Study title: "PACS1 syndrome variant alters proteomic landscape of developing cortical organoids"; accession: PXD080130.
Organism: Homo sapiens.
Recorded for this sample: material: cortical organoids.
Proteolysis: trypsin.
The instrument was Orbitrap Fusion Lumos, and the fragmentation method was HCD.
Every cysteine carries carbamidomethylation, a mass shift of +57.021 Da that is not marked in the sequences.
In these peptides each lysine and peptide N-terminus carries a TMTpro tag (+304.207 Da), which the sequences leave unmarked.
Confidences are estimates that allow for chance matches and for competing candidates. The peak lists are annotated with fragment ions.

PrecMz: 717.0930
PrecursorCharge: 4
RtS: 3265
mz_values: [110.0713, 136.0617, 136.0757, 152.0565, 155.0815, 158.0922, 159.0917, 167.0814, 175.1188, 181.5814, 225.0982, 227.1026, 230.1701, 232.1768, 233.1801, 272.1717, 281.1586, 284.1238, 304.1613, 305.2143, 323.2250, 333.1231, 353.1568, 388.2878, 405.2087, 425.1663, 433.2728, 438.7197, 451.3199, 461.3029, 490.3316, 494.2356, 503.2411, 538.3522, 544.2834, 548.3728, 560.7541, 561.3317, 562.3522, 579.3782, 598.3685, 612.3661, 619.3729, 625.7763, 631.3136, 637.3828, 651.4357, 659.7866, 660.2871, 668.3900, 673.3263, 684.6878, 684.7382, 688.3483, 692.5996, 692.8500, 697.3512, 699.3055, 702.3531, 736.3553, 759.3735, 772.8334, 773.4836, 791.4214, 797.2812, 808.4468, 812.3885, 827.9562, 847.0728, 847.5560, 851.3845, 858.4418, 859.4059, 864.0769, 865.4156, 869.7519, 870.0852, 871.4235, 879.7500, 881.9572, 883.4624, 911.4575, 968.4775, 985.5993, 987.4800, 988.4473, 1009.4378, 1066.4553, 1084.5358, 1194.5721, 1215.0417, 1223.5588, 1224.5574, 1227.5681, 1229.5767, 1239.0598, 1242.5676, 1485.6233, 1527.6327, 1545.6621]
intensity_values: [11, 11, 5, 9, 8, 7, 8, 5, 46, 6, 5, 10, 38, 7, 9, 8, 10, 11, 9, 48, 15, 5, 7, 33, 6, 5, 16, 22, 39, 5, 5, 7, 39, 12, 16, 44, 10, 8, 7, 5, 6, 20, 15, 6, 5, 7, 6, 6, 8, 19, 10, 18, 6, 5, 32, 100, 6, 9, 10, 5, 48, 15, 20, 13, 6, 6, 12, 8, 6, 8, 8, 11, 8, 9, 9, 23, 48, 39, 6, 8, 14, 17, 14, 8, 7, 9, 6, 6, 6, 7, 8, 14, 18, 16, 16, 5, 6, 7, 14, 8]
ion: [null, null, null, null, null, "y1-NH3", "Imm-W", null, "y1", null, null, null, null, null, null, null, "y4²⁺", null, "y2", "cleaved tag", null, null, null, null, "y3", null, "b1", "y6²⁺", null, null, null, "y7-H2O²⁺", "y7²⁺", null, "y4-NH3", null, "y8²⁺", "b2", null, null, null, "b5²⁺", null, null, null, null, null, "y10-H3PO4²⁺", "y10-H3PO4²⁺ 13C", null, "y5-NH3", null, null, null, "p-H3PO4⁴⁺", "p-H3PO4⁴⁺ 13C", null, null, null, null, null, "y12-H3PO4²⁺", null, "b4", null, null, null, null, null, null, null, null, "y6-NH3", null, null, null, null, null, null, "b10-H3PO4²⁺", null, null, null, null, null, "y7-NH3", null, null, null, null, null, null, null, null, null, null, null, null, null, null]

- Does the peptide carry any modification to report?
  Yep: phosphorylation on S8.

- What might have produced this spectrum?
  QQTEKPES(ph)EDEWERTER - secure